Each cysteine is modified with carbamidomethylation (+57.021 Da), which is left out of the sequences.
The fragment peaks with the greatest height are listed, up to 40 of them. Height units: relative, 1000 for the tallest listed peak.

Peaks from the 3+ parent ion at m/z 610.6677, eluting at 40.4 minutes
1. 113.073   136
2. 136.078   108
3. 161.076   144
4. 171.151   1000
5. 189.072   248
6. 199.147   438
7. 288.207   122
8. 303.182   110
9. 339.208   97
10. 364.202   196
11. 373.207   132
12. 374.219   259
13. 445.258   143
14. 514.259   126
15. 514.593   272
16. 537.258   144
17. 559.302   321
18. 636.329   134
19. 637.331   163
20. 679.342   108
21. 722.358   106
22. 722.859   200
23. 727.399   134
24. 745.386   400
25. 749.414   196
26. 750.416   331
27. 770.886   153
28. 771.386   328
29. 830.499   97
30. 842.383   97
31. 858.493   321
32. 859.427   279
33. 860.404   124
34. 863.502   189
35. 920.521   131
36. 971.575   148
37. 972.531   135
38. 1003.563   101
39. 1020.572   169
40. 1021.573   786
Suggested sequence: YRPQVTILNGENAAAGR (fairly high)
Modified residues: none
Formula: C78H128N26O25
Calculated monoisotopic mass: 1828.9544 Da
Mass error: +14.7 ppm
Explained intensity: 23%
Cleavages seen: 7 of 16
Order not shown by the fragments: Y1-T6, N9-E11, A15-R17
Assigned peaks: 136.078 is imm(Y) | 303.182 is y3+ | 364.202 is b6-H2O++ | 373.207 is b6++ | 374.219 is y4+ | 445.258 is y5+ | 559.302 is y6+ | 727.399 is b6-H2O+ | 830.499 is a7+ | 842.383 is y9-NH3+ | 858.493 is b7+ | 971.575 is b8+

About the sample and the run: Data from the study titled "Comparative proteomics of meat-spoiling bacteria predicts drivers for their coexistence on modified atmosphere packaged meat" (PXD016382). Cleavage enzyme: trypsin. MS2 spectra: HCD, acquired on Q Exactive HF-X.